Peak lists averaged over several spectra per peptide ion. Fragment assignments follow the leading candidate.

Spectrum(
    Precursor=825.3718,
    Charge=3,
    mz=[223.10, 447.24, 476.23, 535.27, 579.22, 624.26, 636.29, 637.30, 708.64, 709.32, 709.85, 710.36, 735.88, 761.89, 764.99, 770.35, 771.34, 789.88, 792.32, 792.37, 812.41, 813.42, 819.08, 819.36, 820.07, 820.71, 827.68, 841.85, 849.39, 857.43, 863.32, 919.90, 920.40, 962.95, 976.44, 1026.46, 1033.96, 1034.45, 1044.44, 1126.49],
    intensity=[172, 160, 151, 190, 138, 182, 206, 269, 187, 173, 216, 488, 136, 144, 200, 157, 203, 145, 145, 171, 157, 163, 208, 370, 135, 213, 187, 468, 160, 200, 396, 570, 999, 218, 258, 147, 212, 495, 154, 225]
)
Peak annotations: 223.10 = y_2, 636.29 = y_6, 792.37 = y_8, 863.32 = b_7, 792.32 = b_15++, 841.85 = b_16++, 919.90 = b_18++, 976.44 = b_19++, 1033.96 = b_20++, 1126.49 = b_22++, 579.22 = b_11-H2O++, 819.36 = precursor-H2O+++, 920.40 = b_18++ M+1, 1034.45 = b_20++ M+1
Top hit: HEDGNFYPGTGAAHEVGVLDGQGF - 0.90
Modifications: none
Matched intensity: 49%
Backbone bonds with an ion: 7 of 23
Order not fixed by the main ion series: H1-Y7, P8-E15, G17-V18, G21-Q22, G23-F24

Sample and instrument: Taxon: Zea mays. Peptides were fragmented with CID.